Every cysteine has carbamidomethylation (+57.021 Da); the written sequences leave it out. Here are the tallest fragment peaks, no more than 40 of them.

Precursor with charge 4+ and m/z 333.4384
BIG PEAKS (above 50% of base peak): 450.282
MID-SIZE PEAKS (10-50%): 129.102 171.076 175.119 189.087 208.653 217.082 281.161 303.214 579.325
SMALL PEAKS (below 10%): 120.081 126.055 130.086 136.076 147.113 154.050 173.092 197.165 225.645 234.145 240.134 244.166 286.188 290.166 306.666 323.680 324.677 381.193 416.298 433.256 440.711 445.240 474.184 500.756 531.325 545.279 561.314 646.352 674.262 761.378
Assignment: KIAEKDDDLKR
Probability correct: 0.99
Modified residues: none
Organism: Homo sapiens
Observed mass: 1329.724 Da
Stretches of unproven order: K1-I2, A3-E4
Interpreted peaks: 175.119 -> y1+, 208.653 -> y3++, 286.188 -> y2-NH3+, 303.214 -> y2+, 323.680 -> y5++, 381.193 -> y6++, 416.298 -> y3+, 445.240 -> y7++, 474.184 -> internal-KDDD, 500.756 -> y8-H2O++, 531.325 -> y4+, 545.279 -> y9++, 646.352 -> y5+, 761.378 -> y6+

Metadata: Source species: Homo sapiens. Sample details: clinical group: histologically normal; time: fetal; material: gut; extract: basic reversed-phase peptide fractionation; method: basic reversed-phase fractionation, LTQ Orbitrap Elite; fraction: 04. The protease used was trypsin. Fragmentation by HCD.